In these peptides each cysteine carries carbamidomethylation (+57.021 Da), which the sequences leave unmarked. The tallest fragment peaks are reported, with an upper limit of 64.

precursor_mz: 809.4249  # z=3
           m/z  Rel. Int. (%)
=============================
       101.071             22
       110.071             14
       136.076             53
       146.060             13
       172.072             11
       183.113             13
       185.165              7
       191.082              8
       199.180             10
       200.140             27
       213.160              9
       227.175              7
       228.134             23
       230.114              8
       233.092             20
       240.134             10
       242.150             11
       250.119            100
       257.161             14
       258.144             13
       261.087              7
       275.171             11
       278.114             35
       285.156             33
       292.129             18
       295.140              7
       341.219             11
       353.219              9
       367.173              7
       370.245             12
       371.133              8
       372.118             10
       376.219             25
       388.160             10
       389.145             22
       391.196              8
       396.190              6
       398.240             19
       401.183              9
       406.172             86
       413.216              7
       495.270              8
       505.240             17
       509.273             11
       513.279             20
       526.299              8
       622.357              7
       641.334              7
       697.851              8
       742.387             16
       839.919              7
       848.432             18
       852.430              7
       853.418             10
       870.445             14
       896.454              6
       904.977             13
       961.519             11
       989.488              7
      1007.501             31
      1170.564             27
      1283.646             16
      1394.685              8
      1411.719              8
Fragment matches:
y(2)+ +QK	275.171
y(3)+ +T	376.219
y(4)+ +H	513.279
y(5)+ +Q	641.334
y(6)+ +T	742.387
y(7)+ +Q	870.445
y(8)+ +H	1007.501
y(9)+ +Y	1170.564
y(10)+ +L	1283.646
y(11)+ +Q	1411.719
y(14)++ +GNI	848.432
y(15)++ +L	904.977
y(16)++ +L	961.519
b(2)+ +NY	278.114
b(3)+ +Q	406.172
b(4)+ +V	505.240
y(2)-H2O+	257.161
y(2)-NH3+	258.144
y(4)-H2O+	495.270
y(7)-H2O+	852.430
y(7)-NH3+	853.418
y(8)-H2O+	989.488
y(11)-NH3+	1394.685
y(11)-NH3++	697.851
y(14)-NH3++	839.919
y(15)-NH3++	896.454
b(2)-NH3+	261.087
b(3)-H2O+	388.160
b(3)-NH3+	389.145
a(2)+	250.119
GN internal	172.072
VL-CO internal	185.165
LL-CO internal	199.180
QV-CO internal	200.140
VL internal	213.160
LL internal	227.175
QV internal	228.134
QT internal	230.114
IQ internal	242.150
LGN internal	285.156
YQ internal	292.129
QVL internal	341.219
HQT internal	367.173
YQV internal	391.196
LLGN internal	398.240
GNIQ internal	413.216
imm(Q)	101.071
imm(H)	110.071
imm(Y)	136.076
Assignment: NYQVLLGNIQLYHQTQHTQK
Certainty: 99%
Also possible: nothing close
Mods: none; Molecular formula: C108H168N32O32; Mass error: +1.1 ppm; Share of listed intensity explained: 86%

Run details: Sample conditions: run type: standard. Precursor fragmentation: HCD. The sample consists of synthetic peptides.